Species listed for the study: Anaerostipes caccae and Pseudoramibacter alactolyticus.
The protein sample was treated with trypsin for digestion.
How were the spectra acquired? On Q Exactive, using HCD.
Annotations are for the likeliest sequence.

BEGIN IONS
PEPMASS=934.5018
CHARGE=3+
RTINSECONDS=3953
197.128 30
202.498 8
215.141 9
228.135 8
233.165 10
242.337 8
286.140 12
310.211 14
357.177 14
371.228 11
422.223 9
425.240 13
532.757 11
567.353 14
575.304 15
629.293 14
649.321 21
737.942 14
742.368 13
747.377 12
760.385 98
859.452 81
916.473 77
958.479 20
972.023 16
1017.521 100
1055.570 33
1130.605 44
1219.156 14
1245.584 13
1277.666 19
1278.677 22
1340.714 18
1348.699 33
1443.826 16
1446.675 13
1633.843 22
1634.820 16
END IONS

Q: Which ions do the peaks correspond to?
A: y5+ = 575.30; y7+ +GQ = 760.39; y9+ +GV = 916.47; y10+ +T = 1017.52; y11+ +L = 1130.61; y12+ +F = 1277.67; y13+ +A = 1348.70; y16+ +N[Deamidated]GI = 1633.84; b5+ = 649.32; b7+ +PI = 859.45; b9+ +PV = 1055.57; b12+ +IN[Deamidated]G = 1340.71; b18++ = 972.02; y3-H2O+ = 371.23; y7-H2O+ = 742.37; y24-NH3++ = 1278.68; internal PV = 197.13; internal LT = 215.14; internal IN[Deamidated]G = 286.14; internal IPV = 310.21; internal N[Deamidated]GIA = 357.18; internal PVIN[Deamidated] = 425.24

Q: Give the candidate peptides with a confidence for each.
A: IDKEYPIPVIN[Deamidated]GIAFLTGVGQDAELK [high]

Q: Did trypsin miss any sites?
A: The enzyme failed to cut after K3, giving a count of 1.

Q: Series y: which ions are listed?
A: y5, y7, y9, y10, y11, y12, y13 and y16.

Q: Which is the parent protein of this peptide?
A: PTS system, Lactose/Cellobiose specific IIB subunit (ANACAC_02150, B0MFQ1, Anaerostipes caccae), residues 59 to 84.

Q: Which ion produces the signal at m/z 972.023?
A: At m/z 972.023 the ion is b18++, which denotes the first 18 residues (IDKEYPIPVINGIAFLTG), charge 2+.